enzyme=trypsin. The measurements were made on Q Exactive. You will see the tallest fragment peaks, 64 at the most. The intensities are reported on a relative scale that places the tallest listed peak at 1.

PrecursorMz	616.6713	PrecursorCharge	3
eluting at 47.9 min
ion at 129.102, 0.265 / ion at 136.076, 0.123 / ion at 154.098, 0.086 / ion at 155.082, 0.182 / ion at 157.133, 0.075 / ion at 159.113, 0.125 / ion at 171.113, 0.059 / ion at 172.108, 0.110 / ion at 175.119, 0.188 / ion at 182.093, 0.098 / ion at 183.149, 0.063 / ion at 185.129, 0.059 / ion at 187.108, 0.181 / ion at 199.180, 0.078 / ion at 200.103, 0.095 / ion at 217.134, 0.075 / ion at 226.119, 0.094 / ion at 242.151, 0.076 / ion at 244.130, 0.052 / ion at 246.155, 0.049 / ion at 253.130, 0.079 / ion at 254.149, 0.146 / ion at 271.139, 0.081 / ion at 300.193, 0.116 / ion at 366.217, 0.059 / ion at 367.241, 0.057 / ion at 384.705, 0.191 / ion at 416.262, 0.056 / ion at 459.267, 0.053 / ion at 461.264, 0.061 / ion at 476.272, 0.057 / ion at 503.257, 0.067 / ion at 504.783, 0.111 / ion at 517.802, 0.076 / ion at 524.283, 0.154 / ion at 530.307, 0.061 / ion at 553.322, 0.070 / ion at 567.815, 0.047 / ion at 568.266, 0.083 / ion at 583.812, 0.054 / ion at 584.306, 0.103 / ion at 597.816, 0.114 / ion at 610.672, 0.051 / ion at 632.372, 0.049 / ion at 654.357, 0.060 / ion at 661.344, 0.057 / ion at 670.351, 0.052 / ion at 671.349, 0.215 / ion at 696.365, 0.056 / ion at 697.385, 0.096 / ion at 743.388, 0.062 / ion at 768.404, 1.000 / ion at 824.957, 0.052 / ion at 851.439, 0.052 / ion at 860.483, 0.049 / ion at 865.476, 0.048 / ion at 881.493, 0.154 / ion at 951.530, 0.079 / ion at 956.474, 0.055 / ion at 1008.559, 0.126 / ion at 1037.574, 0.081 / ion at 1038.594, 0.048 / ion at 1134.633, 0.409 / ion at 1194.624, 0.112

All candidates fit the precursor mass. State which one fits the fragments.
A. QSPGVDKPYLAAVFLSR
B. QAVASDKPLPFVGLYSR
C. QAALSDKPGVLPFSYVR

Answer: C, QAALSDKPGVLPFSYVR.

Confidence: confident
Ion assignments: 768.404 y6, 1134.633 y10, 671.349 y5, 384.705 y6 2+, 175.119 y1, 155.082 internal-PG, 881.493 y7, 524.283 y4, 254.149 internal-PGV, 136.076 imm(Y), 172.108 a2, 182.093 b2-H2O, 697.385 b14-H2O 2+, 200.103 b2, 568.266 b6-H2O, 271.139 b3, 1037.574 y9, 253.130 b3-H2O, 157.133 internal-AL-CO, 654.357 b13-NH3 2+, 185.129 internal-AL, 366.217 b4-H2O, 696.365 b7-H2O, 244.130 internal-DK, 824.957 y15 2+, 610.672 prec-H2O 3+, 860.483 y16 2+, 567.815 y10 2+